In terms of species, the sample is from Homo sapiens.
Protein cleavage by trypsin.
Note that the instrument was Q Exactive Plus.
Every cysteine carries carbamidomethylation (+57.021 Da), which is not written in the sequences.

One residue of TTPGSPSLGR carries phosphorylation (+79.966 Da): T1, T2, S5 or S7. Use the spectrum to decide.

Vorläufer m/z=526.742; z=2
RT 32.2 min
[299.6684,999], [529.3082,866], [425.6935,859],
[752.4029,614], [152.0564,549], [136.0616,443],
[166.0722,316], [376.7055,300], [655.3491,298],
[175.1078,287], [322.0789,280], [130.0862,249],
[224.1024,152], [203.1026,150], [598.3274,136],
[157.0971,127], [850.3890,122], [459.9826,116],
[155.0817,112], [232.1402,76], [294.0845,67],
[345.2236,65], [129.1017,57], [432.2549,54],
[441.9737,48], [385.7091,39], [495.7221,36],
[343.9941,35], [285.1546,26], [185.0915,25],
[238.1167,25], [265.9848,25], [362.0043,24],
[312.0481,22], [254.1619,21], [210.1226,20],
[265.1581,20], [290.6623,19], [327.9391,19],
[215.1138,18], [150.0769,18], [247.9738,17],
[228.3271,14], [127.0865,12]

The modified site is S5, giving TTPGS(+79.97)PSLGR. y(5) 2+ at 265.1581, y(4) at 432.2549 and y(5) at 529.3082: consistent with S5, not with S7. b(2) at 203.1026 and y(8) 2+ at 425.6935 will fit S5 but will not fit T2. The ions b(2) at 203.1026 and y(8) 2+ at 425.6935 fit S5 and not T1.

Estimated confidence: very high, 99%
Fragment assignments: 127.0865 internal-PG-CO, 155.0817 internal-PG, 175.1078 a(2), 185.0915 b(2)-H2O, 203.1026 b(2), 215.1138 y(2)-NH3, 232.1402 y(2), 265.1581 y(5) 2+, 299.6684 y(6)-H3PO4 2+, 322.0789 internal-PGS(+79.97), 345.2236 y(3), 376.7055 y(8)-H3PO4 2+, 425.6935 y(8) 2+, 432.2549 y(4), 529.3082 y(5), 598.3274 y(6)-H3PO4, 655.3491 y(7)-H3PO4, 752.4029 y(8)-H3PO4